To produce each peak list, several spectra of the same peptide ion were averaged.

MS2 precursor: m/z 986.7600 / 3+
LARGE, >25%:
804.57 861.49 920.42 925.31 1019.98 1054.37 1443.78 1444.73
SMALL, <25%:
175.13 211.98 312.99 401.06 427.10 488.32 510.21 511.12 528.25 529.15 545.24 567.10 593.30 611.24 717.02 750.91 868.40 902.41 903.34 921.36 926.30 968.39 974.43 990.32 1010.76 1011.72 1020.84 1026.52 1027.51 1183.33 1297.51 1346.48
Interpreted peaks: 175.13 is y1 +R | 868.40 is y7 | 925.31 is y8 +G | 1054.37 is y9 +E | 1183.33 is y10 +E | 1297.51 is y11 +N | 1019.98 is y19++ | 920.42 is b10 | 1346.48 is b15 | 902.41 is b10-H2O | 903.34 is b10-NH3 | 921.36 is b10 isotope | 926.30 is y8 isotope
Candidates:
#1 FDSGAGSANIPGGSQTTLNEEGNTM(ox)SEDR	0.90
PTMs: oxidation on M25; Molecular formula: C117H184N36O52S; Matched intensity: 41%

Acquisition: The analysed material came from Zea mays. Fragmentation = HCD. MS2 resolution: low (0.5 m/z tolerance).